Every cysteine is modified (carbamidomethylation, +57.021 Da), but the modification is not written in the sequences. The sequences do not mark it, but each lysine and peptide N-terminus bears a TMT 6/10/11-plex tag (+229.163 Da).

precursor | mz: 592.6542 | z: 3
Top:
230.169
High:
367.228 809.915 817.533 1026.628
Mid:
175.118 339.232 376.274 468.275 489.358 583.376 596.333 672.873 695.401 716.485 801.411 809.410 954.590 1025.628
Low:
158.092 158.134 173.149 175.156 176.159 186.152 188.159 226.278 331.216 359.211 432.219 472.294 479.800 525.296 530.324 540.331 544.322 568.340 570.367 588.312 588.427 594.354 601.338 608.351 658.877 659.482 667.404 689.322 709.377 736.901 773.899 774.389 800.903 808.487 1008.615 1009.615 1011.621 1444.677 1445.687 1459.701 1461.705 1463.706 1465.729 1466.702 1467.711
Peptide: ELEKEQEQER
Reliability: firm
Modifications: only the fixed ones
Formula: C69[13C]8H128N18[15N]2O27
Precursor mass error: -3.3 ppm
Intensity explained: 30%
Backbone bonds with an ion: 9 of 9
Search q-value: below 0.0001
From protein: Protein PRRC2C (PRRC2C, Q9Y520)
Organism: Homo sapiens
Observed mass: 1774.941 Da
Order not fixed by the main ion series: none
What each peak is: 230.17 -> whole tag | 175.12 -> y1 | 672.87 -> b7^2 | 608.35 -> b6^2 | 544.32 -> b5^2 | 359.21 -> b1 | 479.80 -> b4^2 | 736.90 -> b8^2 | 432.22 -> y3 | 709.38 -> y9^2 | 601.34 -> b3 | 689.32 -> y5 | 331.22 -> a1 | 158.09 -> y1-NH3 | 588.31 -> y7^2 | 472.29 -> b2

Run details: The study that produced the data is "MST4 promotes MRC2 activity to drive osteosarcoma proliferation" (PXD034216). The sample comes from Homo sapiens. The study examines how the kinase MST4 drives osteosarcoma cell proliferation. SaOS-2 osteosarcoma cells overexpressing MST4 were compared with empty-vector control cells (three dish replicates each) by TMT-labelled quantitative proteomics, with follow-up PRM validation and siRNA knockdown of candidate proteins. Experimental condition: strain: SaOS-2; material: osteosarcoma cells; tmt mix: MST4 overexpression and empty vector control, three replicates each. The sample was digested using trypsin. Fragmentation was carried out by HCD, with Orbitrap Fusion as the instrument.